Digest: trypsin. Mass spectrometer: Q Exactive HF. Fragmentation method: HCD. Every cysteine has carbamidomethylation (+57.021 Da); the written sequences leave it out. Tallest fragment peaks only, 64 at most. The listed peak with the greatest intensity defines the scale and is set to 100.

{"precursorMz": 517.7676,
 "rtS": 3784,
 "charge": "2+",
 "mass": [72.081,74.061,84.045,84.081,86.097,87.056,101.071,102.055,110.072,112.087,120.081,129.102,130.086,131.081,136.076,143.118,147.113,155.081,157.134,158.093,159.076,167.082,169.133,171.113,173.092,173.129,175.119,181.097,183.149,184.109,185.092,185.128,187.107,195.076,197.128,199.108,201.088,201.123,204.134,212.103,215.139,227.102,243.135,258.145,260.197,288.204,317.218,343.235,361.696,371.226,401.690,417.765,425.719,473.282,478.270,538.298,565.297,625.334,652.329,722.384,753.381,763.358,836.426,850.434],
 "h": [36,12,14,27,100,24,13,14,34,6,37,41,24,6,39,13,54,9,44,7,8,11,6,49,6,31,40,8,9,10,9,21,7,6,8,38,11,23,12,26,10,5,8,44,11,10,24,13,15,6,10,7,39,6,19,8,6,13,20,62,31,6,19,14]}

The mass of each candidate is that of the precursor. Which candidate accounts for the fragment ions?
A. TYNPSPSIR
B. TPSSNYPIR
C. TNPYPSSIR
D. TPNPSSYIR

D: TPNPSSYIR. Ion types: b and y; matched: 2 for A, 4 for B, 4 for C and 8 for D.

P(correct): 0.99
Annotated peaks: a1 = 74.061; imm. L/I = 86.097; imm. N = 87.056; imm. R-NH3 = 112.087; imm. Y = 136.076; y1-NH3 = 158.093; a2 = 171.113; y1 = 175.119; b2-H2O = 181.097; b2 = 199.108; y2 = 288.204; y6²⁺ = 361.696; y4 = 538.298; y5 = 625.334; y6 = 722.384; y7 = 836.426
Probably mixed in: ALPTSSPSFK, 2+, precursor 517.78. Ions: y1 = 147.113; b2 = 185.128; y4 = 478.270; y5 = 565.297; y6 = 652.329; y7 = 753.381; y8 = 850.434